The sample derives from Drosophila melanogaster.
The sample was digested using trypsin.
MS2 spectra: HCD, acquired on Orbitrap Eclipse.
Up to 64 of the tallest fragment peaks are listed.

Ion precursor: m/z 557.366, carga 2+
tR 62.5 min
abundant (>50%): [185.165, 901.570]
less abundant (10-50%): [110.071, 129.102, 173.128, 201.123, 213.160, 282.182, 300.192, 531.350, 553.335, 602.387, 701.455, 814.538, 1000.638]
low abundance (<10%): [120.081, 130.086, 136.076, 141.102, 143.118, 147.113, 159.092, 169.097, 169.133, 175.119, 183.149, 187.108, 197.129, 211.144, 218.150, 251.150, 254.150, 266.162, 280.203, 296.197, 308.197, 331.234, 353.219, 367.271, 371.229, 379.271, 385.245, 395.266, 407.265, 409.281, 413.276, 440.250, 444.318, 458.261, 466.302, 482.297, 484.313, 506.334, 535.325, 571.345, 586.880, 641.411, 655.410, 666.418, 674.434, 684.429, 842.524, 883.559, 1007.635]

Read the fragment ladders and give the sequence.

A neutral mass of 1112.717 Da follows from the precursor at m/z 557.366 with charge 2+.

y ladder, read from the C-terminal end, beginning with water plus a proton (19.018):
y1 147.113: +128.095 = K
y2 218.150: +71.037 = A
y3 331.234: +113.084 = L/I
y4 444.318: +113.084 = L/I
y5 531.350: +87.032 = S
y6 602.387: +71.037 = A
y7 701.455: +99.068 = V
y8 814.538: +113.083 = L/I
y9 901.570: +87.032 = S
y10 1000.638: +99.068 = V
Delta (MH+ - last y): 113.09 = L/I

Stepping through the b ions from the N-terminus, beginning from a proton (1.007):
b2 213.160: +212.153 = possibly L/I + V (order not shown)
b3 300.192: +87.032 = S
b4 413.276: +113.084 = L/I

We match the spectrum to IVSLVASLLAK, calculated mass 1112.717 Da. These steps cannot tell L from I.

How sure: 99%
Assignments:
ion	m/z
y1-H2O	129.102
y1-NH3	130.086
y1	147.113
internal VS-H2O	169.097
a2	185.165
internal VS	187.108
y2-NH3	201.123
b2	213.160
y2	218.150
b3-H2O	282.182
b3	300.192
y3	331.234
internal SLVA	371.229
internal ASLL	385.245
b4-H2O	395.266
b4	413.276
y4	444.318
y5	531.350
y6	602.387
y7-NH3	684.429
y7	701.455
y8	814.538
y9-H2O	883.559
y9	901.570
y10	1000.638